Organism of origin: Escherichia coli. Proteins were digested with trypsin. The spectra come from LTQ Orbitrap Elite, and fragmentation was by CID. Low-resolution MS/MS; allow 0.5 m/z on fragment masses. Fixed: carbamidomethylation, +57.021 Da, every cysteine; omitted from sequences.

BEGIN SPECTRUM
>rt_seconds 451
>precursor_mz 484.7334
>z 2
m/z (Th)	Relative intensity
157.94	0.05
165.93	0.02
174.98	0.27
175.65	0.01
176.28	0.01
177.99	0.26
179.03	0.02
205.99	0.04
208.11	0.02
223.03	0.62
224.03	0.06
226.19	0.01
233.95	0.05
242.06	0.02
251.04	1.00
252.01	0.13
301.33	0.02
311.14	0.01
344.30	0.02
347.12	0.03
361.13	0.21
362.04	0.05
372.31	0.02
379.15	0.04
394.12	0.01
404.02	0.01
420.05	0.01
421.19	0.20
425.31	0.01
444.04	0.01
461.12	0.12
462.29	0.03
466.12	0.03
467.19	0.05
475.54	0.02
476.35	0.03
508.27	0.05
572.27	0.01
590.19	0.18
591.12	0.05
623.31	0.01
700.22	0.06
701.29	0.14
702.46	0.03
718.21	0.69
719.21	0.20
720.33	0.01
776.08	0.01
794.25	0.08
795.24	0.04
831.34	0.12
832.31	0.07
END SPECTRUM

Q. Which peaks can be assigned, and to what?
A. 157.94 is y1-NH3 | 174.98 is y1 | 223.03 is a2 | 251.04 is b2 | 347.12 is y3 | 361.13 is b3-H2O | 379.15 is b3 | 461.12 is y4 | 462.29 is y4 iso1 | 508.27 is b4 | 590.19 is y5 | 591.12 is y5 iso1 | 700.22 is y6-H2O | 701.29 is y6-NH3 | 702.46 is y6-NH3 iso1 | 718.21 is y6 | 719.21 is y6 iso1 | 794.25 is b7 | 795.24 is b7 iso1 | 831.34 is y7 | 832.31 is y7 iso1

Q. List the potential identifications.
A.
#1 HLQENGDR (99%)